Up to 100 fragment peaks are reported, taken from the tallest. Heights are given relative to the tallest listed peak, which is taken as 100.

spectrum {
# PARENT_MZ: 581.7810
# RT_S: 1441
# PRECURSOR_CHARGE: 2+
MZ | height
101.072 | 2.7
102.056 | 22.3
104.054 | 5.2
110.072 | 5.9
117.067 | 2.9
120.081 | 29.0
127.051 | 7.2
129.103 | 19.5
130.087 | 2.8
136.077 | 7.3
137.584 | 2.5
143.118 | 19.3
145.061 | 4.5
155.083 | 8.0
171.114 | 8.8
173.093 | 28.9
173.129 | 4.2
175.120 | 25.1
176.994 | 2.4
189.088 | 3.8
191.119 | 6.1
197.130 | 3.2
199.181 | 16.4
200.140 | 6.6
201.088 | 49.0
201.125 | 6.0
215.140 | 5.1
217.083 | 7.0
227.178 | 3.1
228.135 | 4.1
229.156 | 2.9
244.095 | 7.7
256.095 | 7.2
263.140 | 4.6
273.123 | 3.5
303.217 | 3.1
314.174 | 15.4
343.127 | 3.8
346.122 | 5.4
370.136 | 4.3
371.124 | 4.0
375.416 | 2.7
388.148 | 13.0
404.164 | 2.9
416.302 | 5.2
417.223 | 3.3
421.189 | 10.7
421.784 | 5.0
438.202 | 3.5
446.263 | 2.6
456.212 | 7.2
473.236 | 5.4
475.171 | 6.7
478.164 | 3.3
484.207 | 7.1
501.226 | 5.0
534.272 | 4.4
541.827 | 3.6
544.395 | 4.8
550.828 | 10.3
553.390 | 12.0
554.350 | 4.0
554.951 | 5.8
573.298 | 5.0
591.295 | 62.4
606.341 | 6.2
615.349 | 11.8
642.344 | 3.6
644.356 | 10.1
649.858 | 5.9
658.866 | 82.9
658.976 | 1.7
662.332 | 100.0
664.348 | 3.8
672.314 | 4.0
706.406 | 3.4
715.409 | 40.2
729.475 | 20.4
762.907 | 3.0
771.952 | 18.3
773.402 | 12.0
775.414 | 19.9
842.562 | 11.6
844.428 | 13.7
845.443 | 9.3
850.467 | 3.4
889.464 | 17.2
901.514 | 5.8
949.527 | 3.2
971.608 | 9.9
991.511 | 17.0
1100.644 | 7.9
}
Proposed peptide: GSENIAGIMDR, more likely than not, 65%; GSENIAGLMDR, less likely, 35%
These differ only by I and L, which have the same mass.
Precursor neutral mass: 1161.547 Da
Fragment matches under the best match:
- y1, 175.120
- y3, 421.189
- y4, 534.272
- y5, 591.295
- y6, 662.332
- y7, 775.414
- y8, 889.464
- b2, 145.061
- b4, 388.148
- y2-NH3, 273.123
- y3-NH3, 404.164
- b2-H2O, 127.051
- b3-H2O, 256.095
- b4-H2O, 370.136
- b4-NH3, 371.124
- b5-NH3, 484.207
- a2, 117.067
- imm(E), 102.056
- imm(M), 104.054

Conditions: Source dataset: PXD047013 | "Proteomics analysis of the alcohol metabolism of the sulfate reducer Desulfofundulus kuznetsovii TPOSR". The sample was sourced from Desulfofundulus sp. TPOSR. Experimental condition: strain: TPOSR (DSM 110707); genome: GCF_011393055.1; material: cells; treatment: methanol (20 mM) as electron donor; time: mid-exponential phase. Proteins were digested with trypsin. Measured on Orbitrap Exploris 480 (HCD).